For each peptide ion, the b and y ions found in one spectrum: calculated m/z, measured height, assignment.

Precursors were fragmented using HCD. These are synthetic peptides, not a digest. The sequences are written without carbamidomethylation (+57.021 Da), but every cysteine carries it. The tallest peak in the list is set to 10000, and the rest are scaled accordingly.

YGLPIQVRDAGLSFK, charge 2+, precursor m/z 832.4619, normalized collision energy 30
147.113 → 1740 [y1]
221.092 → 1305 [b2]
294.181 → 1740 [y2]
334.176 → 870 [b3]
381.213 → 1740 [y3]
622.356 → 1740 [y6]
665.878 → 10000 [y12²⁺]
722.420 → 1305 [y13²⁺]
750.930 → 870 [y14²⁺]
893.484 → 435 [y8]
992.552 → 435 [y9]
1042.568 → 1305 [b9]
1120.611 → 870 [y10]
1283.711 → 870 [b12]
1330.748 → 3044 [y12]
1370.743 → 1305 [b13]
1517.811 → 870 [b14]

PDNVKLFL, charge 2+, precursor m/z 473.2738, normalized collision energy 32
132.102 → 5298 [y1]
213.087 → 6899 [b2]
277.650 → 200 [b5²⁺]
279.170 → 8398 [y2]
327.130 → 10000 [b3]
334.192 → 1801 [b6²⁺]
392.254 → 400 [y3]
407.727 → 2500 [b7²⁺]
426.198 → 8101 [b4]
520.349 → 4399 [y4]
554.293 → 3101 [b5]
619.418 → 1400 [y5]
667.377 → 4199 [b6]
733.461 → 1600 [y6]
814.446 → 1500 [b7]
848.488 → 3501 [y7]

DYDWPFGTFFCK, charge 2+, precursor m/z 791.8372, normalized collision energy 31
147.113 → 900 [y1]
279.098 → 3601 [b2]
307.143 → 1600 [y2]
394.124 → 5298 [b3]
454.212 → 1400 [y3]
502.239 → 1000 [y8²⁺]
580.204 → 500 [b4]
601.280 → 900 [y4]
702.328 → 700 [y5]
759.349 → 1600 [y6]
906.418 → 1300 [y7]
1003.471 → 10000 [y8]
1189.550 → 500 [y9]
1304.577 → 300 [y10]

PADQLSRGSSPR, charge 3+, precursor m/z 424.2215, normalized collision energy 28
169.097 → 600 [b2]
284.124 → 300 [b3]
373.699 → 300 [y7²⁺]
412.183 → 100 [b4]
430.241 → 500 [y8²⁺]
494.270 → 2100 [y9²⁺]
503.257 → 200 [y5]
551.784 → 6099 [y10²⁺]
587.302 → 10000 [y11²⁺]

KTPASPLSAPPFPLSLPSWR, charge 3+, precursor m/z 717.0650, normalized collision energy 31
175.119 → 700 [y1]
230.150 → 400 [b2]
273.145 → 100 [y4²⁺]
291.666 → 200 [b6²⁺]
361.198 → 100 [y2]
391.724 → 200 [b8²⁺]
398.240 → 200 [b4]
427.243 → 200 [b9²⁺]
475.769 → 1200 [b10²⁺]
478.272 → 3501 [y8²⁺]
485.272 → 600 [b5]
524.295 → 800 [b11²⁺]
545.283 → 5298 [y4]
551.806 → 200 [y9²⁺]
582.325 → 200 [b6]
597.830 → 200 [b12²⁺]
600.332 → 200 [y10²⁺]
646.356 → 400 [b13²⁺]
648.859 → 10000 [y11²⁺]
658.367 → 1300 [y5]
695.409 → 400 [b7]
745.399 → 5498 [y6]
746.414 → 2400 [b15²⁺]
782.441 → 600 [b8]
853.478 → 5698 [b9]
858.483 → 1899 [y7]
950.531 → 300 [b10]
955.536 → 9600 [y8]
1102.604 → 1000 [y9]
1194.652 → 2500 [b12]
1199.657 → 2200 [y10]
1296.710 → 600 [y11]

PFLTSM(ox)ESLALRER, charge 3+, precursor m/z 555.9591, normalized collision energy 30
175.119 → 700 [y1]
245.128 → 4800 [b2]
304.162 → 100 [y2]
358.213 → 900 [b3]
422.754 → 600 [y7²⁺]
459.260 → 200 [b4]
487.275 → 200 [y8²⁺]
546.292 → 200 [b5]
560.793 → 400 [y9²⁺]
604.309 → 1801 [y10²⁺]
644.384 → 100 [y5]
654.832 → 5698 [y11²⁺]
711.375 → 10000 [y12²⁺]
784.909 → 5801 [y13²⁺]

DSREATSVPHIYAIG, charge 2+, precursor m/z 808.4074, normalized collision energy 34
189.123 → 300 [y2]
359.167 → 200 [b3]
374.167 → 100 [b7²⁺]
423.701 → 600 [b8²⁺]
472.228 → 1000 [b9²⁺]
540.757 → 10000 [b10²⁺]
597.299 → 3101 [b11²⁺]
660.295 → 100 [b6]
678.831 → 2400 [b12²⁺]
714.349 → 2000 [b13²⁺]
747.327 → 1000 [b7]
770.420 → 300 [y7]
770.891 → 200 [b14²⁺]
846.395 → 6299 [b8]
943.448 → 300 [b9]
1080.507 → 900 [b10]
1193.591 → 100 [b11]

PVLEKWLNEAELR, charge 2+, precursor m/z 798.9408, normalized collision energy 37
175.119 → 2200 [y1]
197.128 → 8701 [b2]
288.203 → 3201 [y2]
310.213 → 3101 [b3]
417.246 → 300 [y3]
439.255 → 1899 [b4]
488.283 → 2000 [y4]
567.350 → 500 [b5]
579.817 → 800 [y9²⁺]
617.325 → 700 [y5]
644.338 → 200 [y10²⁺]
700.880 → 200 [y11²⁺]
731.368 → 3401 [y6]
750.414 → 200 [y12²⁺]
753.429 → 500 [b6]
844.452 → 6001 [y7]
866.513 → 100 [b7]
1030.532 → 10000 [y8]
1158.627 → 4199 [y9]
1287.669 → 3201 [y10]
1400.753 → 2500 [y11]
1499.822 → 400 [y12]

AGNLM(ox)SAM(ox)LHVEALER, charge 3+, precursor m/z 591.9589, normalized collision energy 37
129.066 → 2900 [b2]
175.119 → 3799 [y1]
243.109 → 7100 [b3]
304.162 → 800 [y2]
356.193 → 800 [b4]
417.246 → 900 [y3]
427.230 → 4800 [y7²⁺]
483.772 → 1400 [y8²⁺]
488.283 → 3899 [y4]
503.228 → 200 [b5]
557.290 → 1899 [y9²⁺]
592.808 → 1700 [y10²⁺]
617.325 → 8101 [y5]
636.324 → 4700 [y11²⁺]
709.842 → 1500 [y12²⁺]
716.394 → 10000 [y6]
766.384 → 300 [y13²⁺]
853.453 → 8501 [y7]
966.537 → 3301 [y8]
1113.572 → 500 [y9]
1184.609 → 200 [y10]
1271.641 → 300 [y11]